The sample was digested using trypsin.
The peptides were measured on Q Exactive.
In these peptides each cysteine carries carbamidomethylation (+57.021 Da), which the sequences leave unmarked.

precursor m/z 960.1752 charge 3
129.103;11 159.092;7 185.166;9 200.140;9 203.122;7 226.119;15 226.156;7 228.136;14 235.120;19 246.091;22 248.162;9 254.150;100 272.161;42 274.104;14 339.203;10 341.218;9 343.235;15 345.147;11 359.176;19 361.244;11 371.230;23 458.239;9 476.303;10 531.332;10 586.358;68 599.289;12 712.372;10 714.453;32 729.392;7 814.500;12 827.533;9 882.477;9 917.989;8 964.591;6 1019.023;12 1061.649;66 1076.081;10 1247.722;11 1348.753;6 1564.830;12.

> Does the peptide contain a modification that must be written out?
Modifications to report: none.

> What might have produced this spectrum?
GTIVMNLLSDAAQSETWPHIKPQITK
ID confidence: 99%

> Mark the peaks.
{"y2 +TK": 248.162, "y3 +I": 361.244, "y5 +PQ": 586.358, "y6 +K": 714.453, "y7 +I": 827.533, "y8 +H": 964.591, "y9 +P": 1061.649, "y9^2": 531.332, "y10 +W": 1247.722, "y11 +T": 1348.753, "y13 +SE": 1564.830, "y15^2 +AQ": 882.477, "y16^2 +A": 917.989, "y18^2 +SD": 1019.023, "b3 +GTI": 272.161, "b4 +V": 371.230, "b7 +MNL": 729.392, "y1-H2O": 129.103, "y3-H2O": 343.235, "b3-H2O": 254.150, "b6-NH3": 599.289, "b7-NH3": 712.372, "NL-CO internal": 200.140, "PQ internal": 226.119, "KP internal": 226.156, "NL internal": 228.136, "PH internal": 235.120, "MN internal": 246.091, "SDA internal": 274.104, "PQI internal": 339.203, "NLL internal": 341.218, "MNL internal": 359.176, "imm(W)": 159.092}